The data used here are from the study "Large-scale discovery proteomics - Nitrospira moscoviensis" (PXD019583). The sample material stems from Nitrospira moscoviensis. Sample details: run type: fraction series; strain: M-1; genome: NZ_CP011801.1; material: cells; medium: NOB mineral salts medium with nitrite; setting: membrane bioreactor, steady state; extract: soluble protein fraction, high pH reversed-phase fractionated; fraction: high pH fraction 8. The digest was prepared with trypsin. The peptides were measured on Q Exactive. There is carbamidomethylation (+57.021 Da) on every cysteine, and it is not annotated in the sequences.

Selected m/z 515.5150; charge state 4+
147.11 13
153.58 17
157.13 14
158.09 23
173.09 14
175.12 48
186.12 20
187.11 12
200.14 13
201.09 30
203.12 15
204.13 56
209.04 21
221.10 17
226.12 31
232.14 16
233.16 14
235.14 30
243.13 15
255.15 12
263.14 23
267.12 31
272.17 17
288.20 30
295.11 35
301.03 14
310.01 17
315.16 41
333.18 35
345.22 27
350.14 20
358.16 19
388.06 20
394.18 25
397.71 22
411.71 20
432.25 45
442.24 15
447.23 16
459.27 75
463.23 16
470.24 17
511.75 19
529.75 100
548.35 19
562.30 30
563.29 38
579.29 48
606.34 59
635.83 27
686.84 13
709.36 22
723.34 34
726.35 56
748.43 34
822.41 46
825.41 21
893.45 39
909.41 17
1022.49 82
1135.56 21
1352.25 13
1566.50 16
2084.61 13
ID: IADHATNVAELVVYMVEGK, probability 99%
Calculated monoisotopic mass: 2058.0456 Da; Error: -7.1 ppm; Matched intensity: 37%; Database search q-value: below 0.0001; Source protein: Phosphate-specific transport system accessory protein PhoU (phoU, A0A0K2GJG8); Location: 193-211
Ions assigned: 147.11 = y(1), 157.13 = a(2), 186.12 = y(2)-18, 187.11 = y(2)-17, 204.13 = y(2), 315.16 = y(3)-18, 333.18 = y(3), 394.18 = int VYM, 411.71 = b(8)^2, 432.25 = y(4), 447.23 = b(9)^2, 511.75 = b(10)^2, 563.29 = y(5), 723.34 = b(7), 726.35 = y(6), 822.41 = b(8), 825.41 = y(7), 893.45 = b(9), 1022.49 = b(10), 1135.56 = b(11)